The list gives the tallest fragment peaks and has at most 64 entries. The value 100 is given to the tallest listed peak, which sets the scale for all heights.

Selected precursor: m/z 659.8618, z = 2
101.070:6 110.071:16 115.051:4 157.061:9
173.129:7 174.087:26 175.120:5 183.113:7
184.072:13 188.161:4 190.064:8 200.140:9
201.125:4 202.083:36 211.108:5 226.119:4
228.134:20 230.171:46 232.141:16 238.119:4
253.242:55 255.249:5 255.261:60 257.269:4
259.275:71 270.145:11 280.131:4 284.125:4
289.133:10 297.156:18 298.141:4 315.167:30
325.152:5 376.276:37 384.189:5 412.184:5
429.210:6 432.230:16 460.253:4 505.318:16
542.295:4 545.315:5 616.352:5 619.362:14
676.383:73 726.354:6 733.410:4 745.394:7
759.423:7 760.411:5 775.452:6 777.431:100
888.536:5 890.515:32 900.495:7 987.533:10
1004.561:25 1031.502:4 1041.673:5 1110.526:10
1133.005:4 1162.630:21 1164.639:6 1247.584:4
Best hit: NSLNLTGNEK(tmt), probability 99%
Modifications: a TMT 6/10/11-plex tag on K10 | Matched intensity: 56% | Backbone bonds with an ion: 8 of 9 | Protein: Rootletin (MGAL_10B030738, A0A8B6DTX0) | Protein positions: 635-644 | Protein's organism: Mytilus galloprovincialis | Measured neutral mass: 1317.709 Da | Order taken from the database: N1-S2
Labelled peaks: 376.276 = y1, 505.318 = y2, 619.362 = y3, 676.383 = y4, 777.431 = y5, 890.515 = y6, 1004.561 = y7, 202.083 = b2, 315.167 = b3, 429.210 = b4, 542.295 = b5, 759.423 = y5-H2O, 760.411 = y5-NH3, 987.533 = y7-NH3, 184.072 = b2-H2O, 297.156 = b3-H2O, 298.141 = b3-NH3, 412.184 = b4-NH3, 174.087 = a2, 173.129 = int. SL-CO, 183.113 = int. SL-H2O, 200.140 = int. LN-CO, 201.125 = int. SL, 228.134 = int. LN, 230.171 = cleaved tag

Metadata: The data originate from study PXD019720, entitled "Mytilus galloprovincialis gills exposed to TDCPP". organism=Mytilus galloprovincialis. The sample: run type: fraction series; material: gills; mixed conditions: control, solvent control (acetone) and TDCPP 10 µg/L at 7 and 28 days; extract: high pH reversed-phase peptide fraction; fraction: fraction 2. Peptides were produced with trypsin as the protease. The data come from LTQ Orbitrap Elite.